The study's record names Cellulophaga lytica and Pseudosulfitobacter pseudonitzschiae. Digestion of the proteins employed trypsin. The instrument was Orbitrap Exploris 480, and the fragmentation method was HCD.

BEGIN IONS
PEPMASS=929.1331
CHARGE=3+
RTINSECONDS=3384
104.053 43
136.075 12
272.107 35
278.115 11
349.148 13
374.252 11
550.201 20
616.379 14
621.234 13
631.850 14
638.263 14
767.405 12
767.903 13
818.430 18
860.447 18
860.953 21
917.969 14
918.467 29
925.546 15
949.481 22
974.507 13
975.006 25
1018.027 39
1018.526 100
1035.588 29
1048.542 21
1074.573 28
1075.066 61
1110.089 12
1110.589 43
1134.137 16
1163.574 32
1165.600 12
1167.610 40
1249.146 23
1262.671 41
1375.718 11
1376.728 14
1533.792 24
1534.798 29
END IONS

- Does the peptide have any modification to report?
  The answer is no.

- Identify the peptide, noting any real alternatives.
  ASMYNALSLDSVGTLVDVMSDLERKA 0.99

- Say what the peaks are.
  104.05 is immonium M, 136.08 is immonium Y, 272.11 is b3-H2O, 278.12 is internal YN, 374.25 is y3, 550.20 is b5-NH3, 616.38 is y5, 621.23 is b6-NH3, 638.26 is b6, 767.41 is y14++, 767.90 is y14++ isotope, 818.43 is y7, 860.45 is y16++, 860.95 is y16++ isotope, 917.97 is y17++, 918.47 is y17++ isotope, 949.48 is y8, 974.51 is y18++, 975.01 is y18++ isotope, 1018.03 is y19++, 1048.54 is y9, 1074.57 is y20++, 1075.07 is y20++ isotope, 1110.09 is y21++, 1163.57 is y10, 1375.72 is y12, 1376.73 is y12 isotope, 1533.79 is y14, 1534.80 is y14 isotope

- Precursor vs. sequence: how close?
  +3.6 ppm, based on a calculated m/z of 929.1297.

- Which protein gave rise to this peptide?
  Phosphoserine aminotransferase (serC, F0RCS5, Cellulophaga lytica), residues 329 to 354.

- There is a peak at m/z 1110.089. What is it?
  You are looking at y21++ at m/z 1110.089, which corresponds to the last 21 residues (ALSLDSVGTLVDVMSDLERKA), charge 2+.